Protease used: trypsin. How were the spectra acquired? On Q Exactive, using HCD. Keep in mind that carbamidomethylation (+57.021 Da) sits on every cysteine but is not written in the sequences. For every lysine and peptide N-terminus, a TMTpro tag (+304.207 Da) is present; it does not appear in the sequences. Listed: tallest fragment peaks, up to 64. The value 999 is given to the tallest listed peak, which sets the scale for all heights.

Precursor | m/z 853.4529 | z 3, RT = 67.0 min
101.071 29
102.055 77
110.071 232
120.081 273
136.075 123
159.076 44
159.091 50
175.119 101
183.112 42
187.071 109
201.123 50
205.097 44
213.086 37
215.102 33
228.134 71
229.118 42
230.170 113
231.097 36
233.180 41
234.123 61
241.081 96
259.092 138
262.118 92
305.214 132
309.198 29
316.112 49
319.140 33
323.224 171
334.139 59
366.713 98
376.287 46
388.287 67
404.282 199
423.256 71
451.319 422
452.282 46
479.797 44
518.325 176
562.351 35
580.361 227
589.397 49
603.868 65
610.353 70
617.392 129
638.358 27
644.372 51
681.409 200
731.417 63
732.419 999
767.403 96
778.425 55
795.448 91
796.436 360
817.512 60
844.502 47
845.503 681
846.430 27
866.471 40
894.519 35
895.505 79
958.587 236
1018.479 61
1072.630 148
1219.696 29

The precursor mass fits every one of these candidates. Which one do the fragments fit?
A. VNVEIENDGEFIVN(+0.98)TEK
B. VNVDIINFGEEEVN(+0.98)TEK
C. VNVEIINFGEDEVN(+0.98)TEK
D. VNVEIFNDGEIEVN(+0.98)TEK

Final answer: B, VNVDIINFGEEEVN(+0.98)TEK.

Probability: 0.95
Fragment assignments:
b4	732.419
b5	845.503
y1	451.319
y4	796.436
immonium F	120.081
b6	958.587
y2	580.361
y3	681.409
b1	404.282
b2	518.325
b7	1072.630
int. EE	259.092
intact tag	305.214
b3	617.392
int. GE	187.071
int. EE-H2O	241.081
int. NF	262.118
y5	895.505
immonium E	102.055
int. IN	228.134
int. NF-CO	234.123
a5	817.512
int. FGE	334.139
y4-H2O	778.425
int. DI-CO	201.123
a3	589.397
int. GEE	316.112
a1	376.287
int. GE-CO	159.076
int. FG	205.097
int. DI	229.118
int. TE-H2O	213.086
int. TE	231.097
y2-H2O	562.351
int. VD	215.102
int. NFG	319.140
b8	1219.696